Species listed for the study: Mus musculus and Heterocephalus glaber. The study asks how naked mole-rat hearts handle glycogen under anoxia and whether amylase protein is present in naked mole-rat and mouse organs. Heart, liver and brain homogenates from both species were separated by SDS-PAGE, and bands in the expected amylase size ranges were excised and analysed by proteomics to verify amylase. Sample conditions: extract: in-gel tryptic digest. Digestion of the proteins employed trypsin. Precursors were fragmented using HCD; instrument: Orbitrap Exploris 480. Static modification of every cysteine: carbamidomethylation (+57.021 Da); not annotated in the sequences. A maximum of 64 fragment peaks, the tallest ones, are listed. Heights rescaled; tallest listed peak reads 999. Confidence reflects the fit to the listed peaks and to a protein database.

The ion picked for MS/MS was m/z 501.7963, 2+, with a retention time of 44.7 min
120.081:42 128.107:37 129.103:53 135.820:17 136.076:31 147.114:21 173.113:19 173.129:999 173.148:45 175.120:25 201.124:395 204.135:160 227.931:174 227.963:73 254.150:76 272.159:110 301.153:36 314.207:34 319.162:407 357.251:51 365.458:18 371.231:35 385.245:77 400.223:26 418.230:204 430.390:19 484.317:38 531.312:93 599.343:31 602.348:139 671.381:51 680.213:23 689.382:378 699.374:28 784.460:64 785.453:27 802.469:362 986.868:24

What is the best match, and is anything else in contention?
SILSALVN(deam)GK
Estimated probability: 0.99

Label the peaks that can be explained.
147.114: y1 | 204.135: y2 | 319.162: y3 | 418.230: y4 | 531.312: y5 | 602.348: y6 | 689.382: y7 | 802.469: y8 | 201.124: b2 | 314.207: b3 | 129.103: y1-18 | 301.153: y3-18 | 400.223: y4-18 | 671.381: y7-18 | 784.460: y8-18 | 785.453: y8-17 | 173.129: a2 | 254.150: internal LSA-18 | 272.159: internal LSA | 371.231: internal SALV | 385.245: internal ILSA